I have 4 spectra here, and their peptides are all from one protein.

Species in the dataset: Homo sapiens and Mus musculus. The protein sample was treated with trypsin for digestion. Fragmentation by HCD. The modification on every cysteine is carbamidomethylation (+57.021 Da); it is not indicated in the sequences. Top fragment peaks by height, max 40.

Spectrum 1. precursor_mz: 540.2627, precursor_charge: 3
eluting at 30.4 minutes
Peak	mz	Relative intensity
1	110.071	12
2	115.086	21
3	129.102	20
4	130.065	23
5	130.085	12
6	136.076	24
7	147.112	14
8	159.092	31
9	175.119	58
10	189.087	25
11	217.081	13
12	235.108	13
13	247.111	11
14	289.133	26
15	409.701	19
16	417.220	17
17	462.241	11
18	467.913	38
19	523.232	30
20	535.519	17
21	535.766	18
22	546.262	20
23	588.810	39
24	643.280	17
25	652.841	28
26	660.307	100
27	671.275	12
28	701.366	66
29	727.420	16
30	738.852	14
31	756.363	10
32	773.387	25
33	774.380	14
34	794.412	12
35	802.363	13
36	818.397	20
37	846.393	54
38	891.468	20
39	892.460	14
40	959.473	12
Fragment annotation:
175.119,y1+ +R
417.220,y3+ +NQ
546.262,y4+ +E
773.387,y6+ +LN
738.852,y11++
660.307,b6+
846.393,b7+ +W
959.473,b8+ +L
756.363,y6-NH3+
643.280,b6-NH3+
115.086,a2+
818.397,a7+
159.092,Imm-W
Peptide: AAMRETWLNENQR [99%]

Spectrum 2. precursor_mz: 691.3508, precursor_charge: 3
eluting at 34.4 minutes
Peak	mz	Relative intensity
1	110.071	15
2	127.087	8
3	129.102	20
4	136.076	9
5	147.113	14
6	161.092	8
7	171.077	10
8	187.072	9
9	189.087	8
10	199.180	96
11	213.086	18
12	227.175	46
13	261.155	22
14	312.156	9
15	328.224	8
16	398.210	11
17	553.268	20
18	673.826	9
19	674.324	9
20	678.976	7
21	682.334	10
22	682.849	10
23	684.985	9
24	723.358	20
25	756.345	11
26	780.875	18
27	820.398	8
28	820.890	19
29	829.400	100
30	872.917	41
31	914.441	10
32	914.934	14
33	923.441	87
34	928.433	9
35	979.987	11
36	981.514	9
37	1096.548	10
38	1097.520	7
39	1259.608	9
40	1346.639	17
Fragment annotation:
147.113,y1+ +K
261.155,y2+ +N
398.210,y3+ +H
981.514,y8+
1096.548,y9+ +D
1259.608,y10+ +Y
1346.639,y11+ +S
673.826,y11++
723.358,y12++ +V
780.875,y13++ +D
829.400,y14++ +P
872.917,y15++ +S
923.441,y16++ +T
979.987,y17++ +L
227.175,b2+ +LL
328.224,b3+ +T
129.102,y1-H2O+
820.398,y14-H2O++
820.890,y14-NH3++
914.441,y16-H2O++
914.934,y16-NH3++
199.180,a2+
161.092,int. TS-CO
171.077,int. TS-H2O
189.087,int. TS
213.086,int. PD
312.156,int. PDV
110.071,Imm-H
136.076,Imm-Y
674.324,y11++ isotope
Peptide: LLTSPDVSYDEARNLHNK [99%]

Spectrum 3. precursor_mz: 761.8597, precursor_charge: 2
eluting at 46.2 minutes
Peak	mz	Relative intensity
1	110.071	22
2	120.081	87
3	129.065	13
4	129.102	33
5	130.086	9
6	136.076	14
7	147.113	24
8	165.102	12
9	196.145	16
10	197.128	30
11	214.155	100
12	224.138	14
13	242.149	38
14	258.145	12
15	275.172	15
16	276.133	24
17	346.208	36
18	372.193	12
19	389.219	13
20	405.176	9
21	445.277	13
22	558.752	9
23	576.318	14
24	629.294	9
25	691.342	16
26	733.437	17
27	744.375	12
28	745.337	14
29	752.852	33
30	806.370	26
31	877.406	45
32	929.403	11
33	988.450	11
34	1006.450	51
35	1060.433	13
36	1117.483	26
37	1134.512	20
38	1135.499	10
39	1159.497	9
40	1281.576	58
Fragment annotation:
147.113,y1+ +K
275.172,y2+ +Q
346.208,y3+ +A
445.277,y4+ +V
576.318,y5+ +M
691.342,y6+ +D
806.370,y7+ +D
877.406,y8+ +A
1006.450,y9+ +E
1134.512,y10+ +Q
1281.576,y11+ +F
242.149,b2+ +QI
389.219,b3+ +F
129.102,y1-H2O+
130.086,y1-NH3+
258.145,y2-NH3+
988.450,y9-H2O+
1117.483,y10-NH3+
558.752,y10-H2O++
224.138,b2-H2O+
372.193,b3-NH3+
629.294,b5-NH3+
929.403,b8-H2O+
1060.433,b9-H2O+
1159.497,b10-H2O+
214.155,a2+
752.852,p-H2O++
276.133,int. FQ
405.176,int. FQE
120.081,Imm-F
Peptide: QIFQEADDMVAQK [99%]

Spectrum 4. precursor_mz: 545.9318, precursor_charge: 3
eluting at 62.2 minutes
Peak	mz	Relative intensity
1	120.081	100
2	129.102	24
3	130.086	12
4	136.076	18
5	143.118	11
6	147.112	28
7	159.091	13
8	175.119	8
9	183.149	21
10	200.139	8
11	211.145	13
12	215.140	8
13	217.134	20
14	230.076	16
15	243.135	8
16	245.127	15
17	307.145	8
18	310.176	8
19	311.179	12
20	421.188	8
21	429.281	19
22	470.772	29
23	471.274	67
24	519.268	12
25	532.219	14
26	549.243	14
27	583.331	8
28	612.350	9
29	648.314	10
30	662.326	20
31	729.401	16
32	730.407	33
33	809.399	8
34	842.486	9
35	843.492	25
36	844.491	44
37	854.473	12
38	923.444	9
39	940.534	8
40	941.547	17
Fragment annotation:
147.112,y1+ +K
307.145,y2+ +C
421.188,y3+ +N
549.243,y4+ +Q
662.326,y5+ +L
809.399,y6+ +F
923.444,y7+ +N
230.076,b2+ +DN
129.102,y1-H2O+
130.086,y1-NH3+
532.219,y4-NH3+
120.081,Imm-F
Peptide: DNLELQNFLQNCK [99%]

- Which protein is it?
  Spectrin beta chain, erythrocytic (Sptb, P15508, Mus musculus).